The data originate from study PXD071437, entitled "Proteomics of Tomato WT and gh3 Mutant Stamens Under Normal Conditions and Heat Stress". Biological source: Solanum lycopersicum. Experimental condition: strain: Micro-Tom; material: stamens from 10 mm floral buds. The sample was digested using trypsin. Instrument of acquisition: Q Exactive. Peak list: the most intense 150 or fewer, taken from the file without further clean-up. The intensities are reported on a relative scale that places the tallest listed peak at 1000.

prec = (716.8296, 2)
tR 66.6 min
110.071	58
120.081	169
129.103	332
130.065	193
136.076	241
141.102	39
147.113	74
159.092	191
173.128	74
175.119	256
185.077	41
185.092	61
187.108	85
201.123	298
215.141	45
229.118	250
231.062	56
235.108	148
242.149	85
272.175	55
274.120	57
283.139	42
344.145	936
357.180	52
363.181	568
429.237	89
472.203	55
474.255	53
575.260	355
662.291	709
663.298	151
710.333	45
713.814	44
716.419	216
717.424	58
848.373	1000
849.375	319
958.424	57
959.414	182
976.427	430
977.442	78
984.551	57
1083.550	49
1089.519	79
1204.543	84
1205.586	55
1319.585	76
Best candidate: IDDLQWSPDGMR (prob. 99%)
Formula: C61H93N17O21S | Mass error: -0.4 ppm | Share of listed intensity explained: 72% | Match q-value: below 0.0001 | Protein match: Uncharacterized protein (A0A3Q7FW21) | Location: 103-114 | Measured neutral mass: 1431.645 Da | Order taken from the database: P8-D9, G10-M11
Interpreted peaks: immonium W = 159.092; y1 = 175.119; internal-SP = 185.092; a2 = 201.123; b2 = 229.118; internal-DD = 231.062; internal-LQ = 242.149; internal-WS = 274.120; b3 = 344.145; y3 = 363.181; internal-DDLQ = 472.203; y5 = 575.260; y6 = 662.291; y6 iso1 = 663.298; y7 = 848.373; y7 iso1 = 849.375; y8-H2O = 958.424; y8-NH3 = 959.414; y8 = 976.427; y9 = 1089.519; y10 = 1204.543; y11 = 1319.585